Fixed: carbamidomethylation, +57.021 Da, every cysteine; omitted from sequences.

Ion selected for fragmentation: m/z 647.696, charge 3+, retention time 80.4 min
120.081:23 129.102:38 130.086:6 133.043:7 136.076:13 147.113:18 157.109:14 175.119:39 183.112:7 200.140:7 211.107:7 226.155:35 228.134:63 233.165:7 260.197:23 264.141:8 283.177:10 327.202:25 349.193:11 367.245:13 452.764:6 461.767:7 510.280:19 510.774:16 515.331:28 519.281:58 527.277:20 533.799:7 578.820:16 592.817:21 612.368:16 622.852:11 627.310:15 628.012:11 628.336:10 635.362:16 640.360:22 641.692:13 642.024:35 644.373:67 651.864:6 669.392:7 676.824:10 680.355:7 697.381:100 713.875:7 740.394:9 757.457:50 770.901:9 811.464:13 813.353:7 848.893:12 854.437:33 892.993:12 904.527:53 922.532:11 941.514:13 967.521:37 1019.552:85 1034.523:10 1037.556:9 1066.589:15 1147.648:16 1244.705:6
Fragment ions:
ion	m/z
y1	175.12
y4	515.33
y5	644.37
y6	757.46
y7	904.53
y7^2	452.76
y8	1019.55
y8^2	510.28
y9	1147.65
y10	1244.71
y10^2	622.85
y15^2	892.99
b3	367.25
b4	527.28
b4^2	264.14
b5	640.36
b6	697.38
b6^2	349.19
b8	922.53
b8^2	461.77
b9	1037.56
b9^2	519.28
b10^2	592.82
b12^2	713.88
b13^2	770.90
y1-18	157.11
b6-17	680.36
a5	612.37
precursor-18^3	641.69
precursor-17^3	642.02
int NL-28	200.14
int PK	226.16
int NL	228.13
int GPK	283.18
imm. F	120.08
imm. C(cam)	133.04
Peptide: RPICLGPKDFIENLLR
Confidence in the match: confident, 99%
Not ruled out: n/a
Molecular formula: C87H145N25O23S
Share of listed intensity explained: 69%
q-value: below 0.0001
Protein match: Coagulation factor IX (f9b, A0A8P4GRJ5)
Organism: Dicentrarchus labrax
Precursor neutral mass: 1940.066 Da
Order taken from the database: P2-I3

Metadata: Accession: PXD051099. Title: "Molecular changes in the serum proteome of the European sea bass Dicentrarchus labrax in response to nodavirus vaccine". Derived from Dicentrarchus labrax. Experimental condition: material: blood serum. Digested with trypsin. Spectra were acquired on Orbitrap Exploris 480.